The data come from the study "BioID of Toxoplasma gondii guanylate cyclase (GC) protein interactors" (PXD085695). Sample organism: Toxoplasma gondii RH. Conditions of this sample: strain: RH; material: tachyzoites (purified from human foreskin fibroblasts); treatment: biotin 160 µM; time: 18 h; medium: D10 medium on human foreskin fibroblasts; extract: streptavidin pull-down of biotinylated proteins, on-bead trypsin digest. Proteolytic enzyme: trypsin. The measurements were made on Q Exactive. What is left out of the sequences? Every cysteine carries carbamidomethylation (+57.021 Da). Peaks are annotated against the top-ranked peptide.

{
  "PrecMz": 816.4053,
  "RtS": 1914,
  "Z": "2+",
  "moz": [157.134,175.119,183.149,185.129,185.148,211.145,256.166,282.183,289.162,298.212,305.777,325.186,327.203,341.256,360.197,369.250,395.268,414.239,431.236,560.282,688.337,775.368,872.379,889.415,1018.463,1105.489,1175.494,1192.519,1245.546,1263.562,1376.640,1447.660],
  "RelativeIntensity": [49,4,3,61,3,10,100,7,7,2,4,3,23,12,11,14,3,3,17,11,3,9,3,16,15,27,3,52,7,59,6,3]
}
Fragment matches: 175.12 (y1), 289.16 (y2), 360.20 (y3), 431.24 (y4), 560.28 (y5), 688.34 (y6), 775.37 (y7), 889.42 (y8), 1018.46 (y9), 1105.49 (y10), 1192.52 (y11), 1263.56 (y12), 1376.64 (y13), 185.13 (b2), 256.17 (b3), 369.25 (b4), 872.38 (y8-NH3), 1175.49 (y11-NH3), 1245.55 (y12-H2O), 157.13 (a2), 341.26 (a4), 298.21 (LAI internal)
Proposed peptide: ALAIASSENSQEAANR
Confidence: 99%
Not ruled out: none
PTMs: none; Formula: C65H110N22O27; Theoretical neutral mass: 1630.7911 Da; Bonds covered: 14 of 15; Source protein: Acetyl-coA carboxylase (BN1205_071180, V4YZX5); Protein's organism: Toxoplasma gondii